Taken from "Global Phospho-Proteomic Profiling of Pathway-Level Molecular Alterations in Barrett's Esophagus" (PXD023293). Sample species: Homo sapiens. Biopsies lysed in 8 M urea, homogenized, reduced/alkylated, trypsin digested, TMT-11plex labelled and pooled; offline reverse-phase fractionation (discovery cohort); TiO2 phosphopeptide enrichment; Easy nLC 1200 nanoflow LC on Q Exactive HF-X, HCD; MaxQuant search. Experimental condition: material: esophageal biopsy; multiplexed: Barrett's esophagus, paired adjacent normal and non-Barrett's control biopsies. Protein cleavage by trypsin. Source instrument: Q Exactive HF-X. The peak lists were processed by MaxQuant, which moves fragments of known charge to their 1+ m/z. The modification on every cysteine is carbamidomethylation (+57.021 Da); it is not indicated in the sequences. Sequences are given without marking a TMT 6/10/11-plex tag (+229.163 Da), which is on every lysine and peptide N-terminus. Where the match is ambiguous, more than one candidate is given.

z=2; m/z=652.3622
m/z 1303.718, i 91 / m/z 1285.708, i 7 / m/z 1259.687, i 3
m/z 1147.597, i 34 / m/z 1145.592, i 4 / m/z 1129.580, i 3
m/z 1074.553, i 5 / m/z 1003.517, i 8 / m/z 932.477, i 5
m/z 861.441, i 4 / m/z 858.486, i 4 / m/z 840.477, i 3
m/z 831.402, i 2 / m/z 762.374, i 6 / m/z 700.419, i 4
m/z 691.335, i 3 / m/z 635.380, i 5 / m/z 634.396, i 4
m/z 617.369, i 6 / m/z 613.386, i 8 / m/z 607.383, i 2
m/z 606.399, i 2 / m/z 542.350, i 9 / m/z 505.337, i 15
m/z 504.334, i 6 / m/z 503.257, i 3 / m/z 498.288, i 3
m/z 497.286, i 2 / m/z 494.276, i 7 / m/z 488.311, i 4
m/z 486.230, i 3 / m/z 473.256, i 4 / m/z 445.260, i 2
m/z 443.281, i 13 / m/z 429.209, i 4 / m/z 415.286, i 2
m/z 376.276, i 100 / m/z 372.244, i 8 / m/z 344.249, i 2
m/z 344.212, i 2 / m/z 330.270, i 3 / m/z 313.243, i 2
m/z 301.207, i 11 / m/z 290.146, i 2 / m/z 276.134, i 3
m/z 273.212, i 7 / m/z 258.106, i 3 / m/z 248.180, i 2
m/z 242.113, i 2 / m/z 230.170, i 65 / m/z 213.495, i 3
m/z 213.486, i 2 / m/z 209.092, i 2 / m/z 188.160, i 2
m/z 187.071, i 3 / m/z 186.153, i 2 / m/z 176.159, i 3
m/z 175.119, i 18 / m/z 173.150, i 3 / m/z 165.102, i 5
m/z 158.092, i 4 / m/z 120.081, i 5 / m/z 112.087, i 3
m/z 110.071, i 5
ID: AAAVASTGPSSR
ID confidence: high
Chemical formula: C51[13C]4H95N16[15N]O19; Bond coverage: 9 of 11; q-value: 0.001; Source protein: Microtubule-associated protein 4 (MAP4, P27816); Protein positions: 813-824; Organism: Homo sapiens; Order taken from the database: P9-S11
What each peak is: 112.09 (imm R-NH3); 158.09 (y(1)-NH3); 175.12 (y(1)); 230.17 (intact tag); 242.11 (internal GPS); 273.21 (a(1)); 301.21 (b(1)); 344.25 (a(2)); 372.24 (b(2)); 415.29 (a(3)); 429.21 (y(4)-NH3); 443.28 (b(3)); 486.23 (y(5)-NH3); 503.26 (y(5)); 542.35 (b(4)); 613.39 (b(5)); 691.34 (y(7)); 700.42 (b(6)); 762.37 (y(8)); 840.48 (b(8)-H2O); 858.49 (b(8)); 861.44 (y(9)); 932.48 (y(10)); 1003.52 (y(11)); 1303.72 (precursor)